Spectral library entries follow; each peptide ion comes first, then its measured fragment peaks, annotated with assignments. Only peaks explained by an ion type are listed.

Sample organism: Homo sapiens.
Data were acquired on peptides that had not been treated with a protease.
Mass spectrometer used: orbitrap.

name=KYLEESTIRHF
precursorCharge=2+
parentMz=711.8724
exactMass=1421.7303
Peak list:
• 110.071 / 1348 = H immonium
• 112.087 / 244 = R-NH3 immonium
• 120.081 / 737 = F immonium
• 136.076 / 2539 = Y immonium
• 215.139 / 392 = internal TI
• 243.135 / 301 = internal LE
• 249.160 / 869 = internal YL-CO
• 264.171 / 370 = a2
• 274.155 / 707 = b2-H2O
• 275.140 / 666 = b2-NH3
• 277.155 / 386 = internal YL
• 292.166 / 756 = b2
• 303.145 / 1551 = y2
• 377.255 / 281 = a3
• 387.239 / 1110 = b3-H2O
• 405.249 / 423 = b3
• 442.220 / 555 = y3-NH3
• 458.273 / 209 = internal STIR
• 459.247 / 379 = y3
• 572.331 / 330 = y4
• 673.379 / 752 = y5
• 760.410 / 3195 = y6
• 871.436 / 908 = y7-H2O
• 889.452 / 4519 = y7
• 964.502 / 294 = b8
• 1000.486 / 586 = y8-H2O
• 1018.495 / 6259 = y8
• 1113.565 / 689 = y9-H2O
• 1120.603 / 468 = b9
• 1131.579 / 9999 = y9
• 1277.624 / 429 = y10-NH3
• 1294.643 / 7089 = y10
• 1422.735 / 1330 = p
$$$$
Match confidence: 0.99